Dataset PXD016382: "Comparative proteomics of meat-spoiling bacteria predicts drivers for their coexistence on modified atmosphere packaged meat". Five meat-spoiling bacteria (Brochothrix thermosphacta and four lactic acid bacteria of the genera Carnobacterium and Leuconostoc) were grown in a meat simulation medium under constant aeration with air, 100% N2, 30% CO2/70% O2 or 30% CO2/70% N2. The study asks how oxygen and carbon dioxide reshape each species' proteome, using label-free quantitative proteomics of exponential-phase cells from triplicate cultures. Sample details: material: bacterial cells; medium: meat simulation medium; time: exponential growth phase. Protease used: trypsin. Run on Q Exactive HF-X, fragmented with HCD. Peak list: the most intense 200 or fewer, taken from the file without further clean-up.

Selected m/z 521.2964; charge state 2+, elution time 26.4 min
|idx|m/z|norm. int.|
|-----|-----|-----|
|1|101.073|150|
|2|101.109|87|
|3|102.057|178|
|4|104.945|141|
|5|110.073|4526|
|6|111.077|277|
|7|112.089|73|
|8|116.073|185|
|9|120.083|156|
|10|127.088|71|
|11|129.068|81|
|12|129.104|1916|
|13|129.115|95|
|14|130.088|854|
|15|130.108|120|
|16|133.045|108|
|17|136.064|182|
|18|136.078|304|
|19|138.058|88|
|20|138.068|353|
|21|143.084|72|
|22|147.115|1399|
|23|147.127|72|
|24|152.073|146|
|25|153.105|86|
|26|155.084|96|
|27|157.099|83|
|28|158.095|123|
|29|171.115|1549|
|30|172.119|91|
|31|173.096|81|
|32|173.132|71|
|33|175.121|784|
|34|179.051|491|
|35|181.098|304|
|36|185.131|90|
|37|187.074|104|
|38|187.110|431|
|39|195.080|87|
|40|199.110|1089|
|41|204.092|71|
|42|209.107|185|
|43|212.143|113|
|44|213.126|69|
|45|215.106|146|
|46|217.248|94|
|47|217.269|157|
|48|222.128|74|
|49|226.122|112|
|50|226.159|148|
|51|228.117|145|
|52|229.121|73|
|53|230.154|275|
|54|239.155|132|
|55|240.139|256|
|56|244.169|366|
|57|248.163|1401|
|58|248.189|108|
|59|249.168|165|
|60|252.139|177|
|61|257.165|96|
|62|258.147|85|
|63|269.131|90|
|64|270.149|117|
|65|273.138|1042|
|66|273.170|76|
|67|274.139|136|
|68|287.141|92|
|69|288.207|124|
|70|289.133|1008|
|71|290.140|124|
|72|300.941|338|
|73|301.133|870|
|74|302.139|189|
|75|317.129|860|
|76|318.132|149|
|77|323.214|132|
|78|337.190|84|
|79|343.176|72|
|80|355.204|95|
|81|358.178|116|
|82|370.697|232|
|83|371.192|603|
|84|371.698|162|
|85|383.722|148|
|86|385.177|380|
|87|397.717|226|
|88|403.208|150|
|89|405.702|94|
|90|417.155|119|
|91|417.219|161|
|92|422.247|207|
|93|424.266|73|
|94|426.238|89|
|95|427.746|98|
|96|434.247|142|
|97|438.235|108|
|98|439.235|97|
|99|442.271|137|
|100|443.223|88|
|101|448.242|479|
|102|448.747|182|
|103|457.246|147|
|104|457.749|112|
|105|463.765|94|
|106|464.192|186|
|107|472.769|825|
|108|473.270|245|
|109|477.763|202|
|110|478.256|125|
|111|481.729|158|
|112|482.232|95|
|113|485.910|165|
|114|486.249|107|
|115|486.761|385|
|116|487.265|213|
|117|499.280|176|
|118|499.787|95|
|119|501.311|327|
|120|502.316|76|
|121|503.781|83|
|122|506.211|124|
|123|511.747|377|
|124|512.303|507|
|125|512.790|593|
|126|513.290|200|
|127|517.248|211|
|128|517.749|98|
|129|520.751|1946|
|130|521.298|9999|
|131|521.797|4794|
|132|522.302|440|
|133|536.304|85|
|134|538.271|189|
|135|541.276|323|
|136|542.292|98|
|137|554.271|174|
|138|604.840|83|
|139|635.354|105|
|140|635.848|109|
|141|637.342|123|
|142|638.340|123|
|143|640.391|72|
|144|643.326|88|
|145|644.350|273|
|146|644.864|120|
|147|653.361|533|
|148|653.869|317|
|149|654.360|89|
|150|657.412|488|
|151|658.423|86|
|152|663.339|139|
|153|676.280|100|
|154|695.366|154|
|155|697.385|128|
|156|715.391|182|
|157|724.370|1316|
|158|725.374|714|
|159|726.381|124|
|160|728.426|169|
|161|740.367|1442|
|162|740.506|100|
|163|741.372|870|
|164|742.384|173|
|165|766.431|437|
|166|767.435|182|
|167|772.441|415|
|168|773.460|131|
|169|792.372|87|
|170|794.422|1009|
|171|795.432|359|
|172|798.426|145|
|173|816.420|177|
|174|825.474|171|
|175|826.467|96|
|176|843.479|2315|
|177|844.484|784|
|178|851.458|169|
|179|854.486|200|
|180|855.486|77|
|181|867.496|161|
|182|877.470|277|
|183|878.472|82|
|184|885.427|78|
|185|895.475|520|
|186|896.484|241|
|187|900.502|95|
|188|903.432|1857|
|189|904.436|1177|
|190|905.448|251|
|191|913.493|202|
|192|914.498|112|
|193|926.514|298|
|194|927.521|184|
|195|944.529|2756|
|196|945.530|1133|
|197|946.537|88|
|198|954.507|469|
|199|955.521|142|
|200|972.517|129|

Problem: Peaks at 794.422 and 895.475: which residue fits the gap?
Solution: A gap of 101.053 fits threonine (T), residue mass 101.048.

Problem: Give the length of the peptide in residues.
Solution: It contains 10 residues.

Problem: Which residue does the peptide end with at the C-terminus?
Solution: Lysine, K.

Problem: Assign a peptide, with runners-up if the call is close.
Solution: PTADRPGVTK
Estimated probability: 99%
Also possible: nothing close

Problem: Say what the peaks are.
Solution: 147.12 = y1, 248.16 = y2, 501.31 = y5, 657.41 = y6, 772.44 = y7, 843.48 = y8, 422.25 = y8²⁺, 944.53 = y9, 472.77 = y9²⁺, 199.11 = b2, 270.15 = b3, 385.18 = b4, 541.28 = b5, 794.42 = b8, 397.72 = b8²⁺, 895.48 = b9, 448.24 = b9²⁺, 129.10 = y1-H2O, 130.09 = y1-NH3, 230.15 = y2-H2O, 640.39 = y6-NH3, 825.47 = y8-H2O, 926.51 = y9-H2O, 463.77 = y9-H2O²⁺, 181.10 = b2-H2O, 252.14 = b3-H2O, 877.47 = b9-H2O, 171.12 = a2, 766.43 = a8, 521.30 = precursor²⁺, 240.14 = GVT-H2O internal, 258.15 = GVT internal, 343.18 = ADR internal, 355.20 = PGVT internal, 101.11 = imm K, 112.09 = imm R-NH3, 129.12 = imm R, 130.11 = y1-H2O isotope, 172.12 = a2 isotope, 249.17 = y2 isotope, 448.75 = b9²⁺ isotope, 473.27 = y9²⁺ isotope, 502.32 = y5 isotope, 521.80 = precursor²⁺ isotope, 522.30 = precursor²⁺ 2nd isotope, 767.44 = a8 isotope, 795.43 = b8 isotope, 844.48 = y8 isotope, 878.47 = b9-H2O isotope, 896.48 = b9 isotope, 927.52 = y9-H2O isotope, 945.53 = y9 isotope, 946.54 = y9 2nd isotope

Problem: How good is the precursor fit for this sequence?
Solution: The error is +16.1 ppm, given a calculated m/z of 521.2880.